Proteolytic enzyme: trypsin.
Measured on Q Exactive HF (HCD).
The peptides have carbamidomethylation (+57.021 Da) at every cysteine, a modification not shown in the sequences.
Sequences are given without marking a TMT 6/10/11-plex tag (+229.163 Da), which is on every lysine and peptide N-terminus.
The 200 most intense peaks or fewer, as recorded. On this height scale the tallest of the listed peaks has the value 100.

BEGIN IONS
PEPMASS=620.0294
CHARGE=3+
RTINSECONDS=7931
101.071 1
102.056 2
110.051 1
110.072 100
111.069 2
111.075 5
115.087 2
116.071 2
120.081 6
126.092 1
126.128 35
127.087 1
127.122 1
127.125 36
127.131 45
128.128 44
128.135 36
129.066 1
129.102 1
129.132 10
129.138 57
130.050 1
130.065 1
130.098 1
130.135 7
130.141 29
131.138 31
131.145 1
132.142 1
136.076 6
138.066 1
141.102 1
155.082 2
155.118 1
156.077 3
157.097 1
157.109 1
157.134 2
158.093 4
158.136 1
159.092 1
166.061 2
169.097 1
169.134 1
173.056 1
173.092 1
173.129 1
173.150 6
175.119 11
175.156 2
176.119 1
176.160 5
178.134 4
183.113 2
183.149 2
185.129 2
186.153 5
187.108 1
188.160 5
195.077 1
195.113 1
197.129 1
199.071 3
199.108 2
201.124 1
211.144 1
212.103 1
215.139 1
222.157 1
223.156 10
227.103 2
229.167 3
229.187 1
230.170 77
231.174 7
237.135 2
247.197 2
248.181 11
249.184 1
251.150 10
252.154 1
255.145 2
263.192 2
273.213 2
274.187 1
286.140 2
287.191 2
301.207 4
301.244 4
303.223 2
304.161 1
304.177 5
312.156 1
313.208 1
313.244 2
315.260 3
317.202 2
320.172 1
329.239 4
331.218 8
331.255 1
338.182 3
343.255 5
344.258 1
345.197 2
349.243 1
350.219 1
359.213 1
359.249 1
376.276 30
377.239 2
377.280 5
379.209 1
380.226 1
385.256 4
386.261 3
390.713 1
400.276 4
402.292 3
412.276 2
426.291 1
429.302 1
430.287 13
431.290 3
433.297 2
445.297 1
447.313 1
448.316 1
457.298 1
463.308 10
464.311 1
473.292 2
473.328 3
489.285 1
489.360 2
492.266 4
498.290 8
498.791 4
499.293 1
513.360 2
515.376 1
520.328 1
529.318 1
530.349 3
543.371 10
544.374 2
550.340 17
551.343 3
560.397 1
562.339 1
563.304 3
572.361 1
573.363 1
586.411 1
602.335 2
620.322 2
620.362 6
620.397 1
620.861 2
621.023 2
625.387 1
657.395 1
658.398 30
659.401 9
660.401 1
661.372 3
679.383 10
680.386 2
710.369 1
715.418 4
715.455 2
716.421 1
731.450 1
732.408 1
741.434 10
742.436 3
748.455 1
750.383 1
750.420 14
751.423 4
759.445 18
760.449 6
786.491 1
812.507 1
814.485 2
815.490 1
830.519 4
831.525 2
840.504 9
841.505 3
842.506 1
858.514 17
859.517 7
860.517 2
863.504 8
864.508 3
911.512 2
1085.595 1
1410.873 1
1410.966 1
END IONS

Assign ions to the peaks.
y1 +K 376.28; y2 +S 463.31; y3 +S 550.34; y4 +E 679.38; y5 +A 750.42; y6 +L 863.50; b1 +T 331.22; b2 +V 430.29; b3 +I 543.37; b4 +D 658.40; b5 +T 759.45; b6 +V 858.51; b7(2+) +H 498.29; y1-NH3 359.25; y2-H2O 445.30; y2-H2O(2+) 223.16; y4-H2O 661.37; y5-H2O 732.41; b2-H2O 412.28; b5-H2O 741.43; b6-H2O 840.50; b7-H2O(2+) 489.29; a1 303.22; a2 402.29; a3 515.38; a5 731.45; a6 830.52; int LA-CO 157.13; int TV-CO 173.13; int TV-H2O 183.11; int LA 185.13; int TV 201.12; int VH 237.14; int HL 251.15; int TVH-H2O 320.17; int TVH 338.18; int VHL 350.22; Imm-E 102.06; Imm-H 110.07; cleaved tag 230.17; reporter 126.13; reporter 127.12; reporter 127.13; reporter 127.13; reporter 128.13; reporter 128.14; reporter 129.13; reporter 129.14; reporter 130.14; reporter 130.14; reporter 131.14; reporter 131.15; Imm-H M+1 111.08; reporter M+1 132.14; cleaved tag M+1 231.17; int HL M+1 252.15; y1 M+1 377.28; b2 M+1 431.29; y2 M+1 464.31; b7(2+) M+1 498.79; b7(2+) M+2 499.29; b3 M+1 544.37; y3 M+1 551.34; b4 M+1 659.40; b4 M+2 660.40; y4 M+1 680.39; b5-H2O M+1 742.44; y5 M+1 751.42; b5 M+1 760.45; a6 M+1 831.53; b6-H2O M+1 841.51; b6-H2O M+2 842.51; b6 M+1 859.52; b6 M+2 860.52; y6 M+1 864.51

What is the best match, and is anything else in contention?
#1 TVIDTVHLAESSK: 99%